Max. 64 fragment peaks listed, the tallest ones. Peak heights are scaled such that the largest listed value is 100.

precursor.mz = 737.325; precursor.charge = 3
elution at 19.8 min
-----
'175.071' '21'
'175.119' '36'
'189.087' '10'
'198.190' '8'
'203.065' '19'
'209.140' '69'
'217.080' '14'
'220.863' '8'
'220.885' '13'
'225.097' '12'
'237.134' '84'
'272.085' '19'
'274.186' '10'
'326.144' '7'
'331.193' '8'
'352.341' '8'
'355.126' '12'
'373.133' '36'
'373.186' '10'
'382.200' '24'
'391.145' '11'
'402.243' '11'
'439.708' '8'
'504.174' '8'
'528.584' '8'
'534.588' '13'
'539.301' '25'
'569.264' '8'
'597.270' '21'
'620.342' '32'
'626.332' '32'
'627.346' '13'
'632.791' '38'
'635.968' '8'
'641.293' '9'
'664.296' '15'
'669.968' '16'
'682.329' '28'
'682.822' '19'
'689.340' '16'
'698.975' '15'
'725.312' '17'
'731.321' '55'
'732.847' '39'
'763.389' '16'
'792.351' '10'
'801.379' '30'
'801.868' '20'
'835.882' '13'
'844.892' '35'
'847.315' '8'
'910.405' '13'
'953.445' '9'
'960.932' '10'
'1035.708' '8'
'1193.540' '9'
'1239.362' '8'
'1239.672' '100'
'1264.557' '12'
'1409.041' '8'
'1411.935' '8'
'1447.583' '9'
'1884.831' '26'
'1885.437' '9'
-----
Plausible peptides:
* DSSTMSHTVAGGGSGDHSHQVR	99%
Modifications: none | Molecular formula: C86H136N32O35S | Monoisotopic mass: 2208.9567 Da | Matched intensity: 51% | Bonds covered: 16 of 21 | Source protein: Protein kinase C iota type (PRKCI, P41743) | Residues: 6-27 | Neutral mass: 2208.953 Da | Residues the ladder does not order: D1-S2, G11-G15
Identified fragments: {"175.12": "y1", "274.19": "y2", "402.24": "y3", "539.30": "y4", "626.33": "y5", "763.39": "y6", "382.20": "y6^2", "439.71": "y7^2", "1193.54": "y12", "597.27": "y12^2", "1264.56": "y13", "632.79": "y13^2", "682.33": "y14^2", "732.85": "y15^2", "801.38": "y16^2", "844.89": "y17^2", "910.41": "y18^2", "960.93": "y19^2", "669.97": "y20^3", "203.07": "b2", "391.15": "b4", "847.32": "b8", "1447.58": "b16", "835.88": "y17-H2O^2", "272.09": "b3-H2O", "373.13": "b4-H2O", "504.17": "b5-H2O", "175.07": "a2", "731.32": "precursor-H2O^3", "189.09": "internal-ST", "225.10": "internal-SH", "326.14": "internal-SHT"}

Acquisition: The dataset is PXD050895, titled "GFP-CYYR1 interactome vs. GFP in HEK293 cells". The biological source of the sample is Homo sapiens. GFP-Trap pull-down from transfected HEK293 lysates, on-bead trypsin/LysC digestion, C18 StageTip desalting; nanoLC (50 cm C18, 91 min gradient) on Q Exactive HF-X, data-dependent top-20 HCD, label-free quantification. Conditions of this sample: strain: HEK293; material: cell lysate; extract: GFP-Trap affinity pull-down. Proteolysis was carried out with trypsin. Mass spectrometer: Q Exactive HF-X. Fragmentation method: HCD.